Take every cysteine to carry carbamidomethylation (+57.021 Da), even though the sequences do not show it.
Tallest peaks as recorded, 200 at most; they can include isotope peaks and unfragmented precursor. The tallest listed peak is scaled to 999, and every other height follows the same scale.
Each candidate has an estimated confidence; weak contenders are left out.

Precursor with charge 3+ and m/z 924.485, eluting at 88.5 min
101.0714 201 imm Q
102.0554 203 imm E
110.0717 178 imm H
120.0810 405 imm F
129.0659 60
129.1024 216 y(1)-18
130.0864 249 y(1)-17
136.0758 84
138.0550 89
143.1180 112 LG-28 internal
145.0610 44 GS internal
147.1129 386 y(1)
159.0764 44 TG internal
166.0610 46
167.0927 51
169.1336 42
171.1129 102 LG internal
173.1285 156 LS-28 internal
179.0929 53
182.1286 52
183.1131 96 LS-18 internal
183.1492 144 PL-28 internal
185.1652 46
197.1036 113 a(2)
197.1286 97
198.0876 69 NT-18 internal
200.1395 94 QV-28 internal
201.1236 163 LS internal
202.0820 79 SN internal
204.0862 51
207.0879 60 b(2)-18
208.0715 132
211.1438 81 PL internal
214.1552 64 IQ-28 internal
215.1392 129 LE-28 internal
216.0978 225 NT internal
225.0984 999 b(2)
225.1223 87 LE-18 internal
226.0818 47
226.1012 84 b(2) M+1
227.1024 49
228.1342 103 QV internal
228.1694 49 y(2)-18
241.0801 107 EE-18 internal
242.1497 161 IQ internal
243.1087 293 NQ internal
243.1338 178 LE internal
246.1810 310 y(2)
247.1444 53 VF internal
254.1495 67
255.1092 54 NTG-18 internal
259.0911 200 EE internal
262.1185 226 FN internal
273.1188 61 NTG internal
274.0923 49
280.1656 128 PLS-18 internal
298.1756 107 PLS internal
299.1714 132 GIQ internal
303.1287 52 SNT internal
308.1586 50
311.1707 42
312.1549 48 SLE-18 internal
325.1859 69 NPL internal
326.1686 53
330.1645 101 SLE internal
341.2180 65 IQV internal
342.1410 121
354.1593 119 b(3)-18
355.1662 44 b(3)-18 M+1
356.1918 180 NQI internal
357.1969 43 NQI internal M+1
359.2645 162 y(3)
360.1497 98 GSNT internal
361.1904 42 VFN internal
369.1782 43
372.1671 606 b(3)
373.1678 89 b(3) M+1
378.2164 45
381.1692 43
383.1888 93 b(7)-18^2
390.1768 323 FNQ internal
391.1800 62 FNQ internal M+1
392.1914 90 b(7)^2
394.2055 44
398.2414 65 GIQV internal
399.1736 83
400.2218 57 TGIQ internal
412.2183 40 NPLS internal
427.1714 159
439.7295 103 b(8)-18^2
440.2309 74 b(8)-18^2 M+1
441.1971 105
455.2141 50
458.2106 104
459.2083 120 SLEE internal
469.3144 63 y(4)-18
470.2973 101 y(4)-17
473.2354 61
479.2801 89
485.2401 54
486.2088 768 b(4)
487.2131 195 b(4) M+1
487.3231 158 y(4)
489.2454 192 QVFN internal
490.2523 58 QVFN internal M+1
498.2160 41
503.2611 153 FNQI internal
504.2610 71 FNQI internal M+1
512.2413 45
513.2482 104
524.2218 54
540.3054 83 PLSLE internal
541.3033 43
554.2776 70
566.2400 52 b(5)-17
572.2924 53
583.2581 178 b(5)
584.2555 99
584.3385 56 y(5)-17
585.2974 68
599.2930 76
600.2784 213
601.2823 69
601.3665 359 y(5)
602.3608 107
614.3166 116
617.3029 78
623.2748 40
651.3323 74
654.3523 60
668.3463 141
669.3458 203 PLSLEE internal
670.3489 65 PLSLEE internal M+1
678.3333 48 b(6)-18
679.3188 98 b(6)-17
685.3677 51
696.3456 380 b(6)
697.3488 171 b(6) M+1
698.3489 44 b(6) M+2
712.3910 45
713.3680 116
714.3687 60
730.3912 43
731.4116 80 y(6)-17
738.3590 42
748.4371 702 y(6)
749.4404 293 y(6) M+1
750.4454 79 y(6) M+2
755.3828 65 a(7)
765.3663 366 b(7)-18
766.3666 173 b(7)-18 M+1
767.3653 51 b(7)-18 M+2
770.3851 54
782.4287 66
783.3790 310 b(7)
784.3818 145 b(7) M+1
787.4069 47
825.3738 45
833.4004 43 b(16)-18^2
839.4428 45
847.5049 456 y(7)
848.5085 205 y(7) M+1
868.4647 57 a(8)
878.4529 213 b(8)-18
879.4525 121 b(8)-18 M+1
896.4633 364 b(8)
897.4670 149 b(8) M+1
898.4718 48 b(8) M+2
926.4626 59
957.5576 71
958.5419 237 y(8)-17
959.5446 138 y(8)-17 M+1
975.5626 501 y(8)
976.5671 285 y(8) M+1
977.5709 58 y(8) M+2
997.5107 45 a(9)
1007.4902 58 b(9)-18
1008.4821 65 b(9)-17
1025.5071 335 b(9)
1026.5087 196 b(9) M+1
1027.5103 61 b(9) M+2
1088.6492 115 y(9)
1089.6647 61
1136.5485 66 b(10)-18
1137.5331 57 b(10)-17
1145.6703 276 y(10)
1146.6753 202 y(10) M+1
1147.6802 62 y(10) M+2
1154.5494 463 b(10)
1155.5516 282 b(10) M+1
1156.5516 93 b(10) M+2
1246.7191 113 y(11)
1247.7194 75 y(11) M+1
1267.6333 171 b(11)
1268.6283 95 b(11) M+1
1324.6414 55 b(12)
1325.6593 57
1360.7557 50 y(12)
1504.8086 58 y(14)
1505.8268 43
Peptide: SHFNPLSLEELGSNTGIQVFNQIVK (secure)
Calculated monoisotopic mass: 2770.4290 Da
Share of listed intensity explained: 82%
Bonds covered: 23 of 24
Species: Homo sapiens

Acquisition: Taxon: Homo sapiens. Sample conditions: material: cell culture supernatant; extract: secreted protein fraction; treatment: interleukin 1-beta; method: data-dependent LC-MS/MS, Q Exactive, label-free. Fragmentation mode: HCD.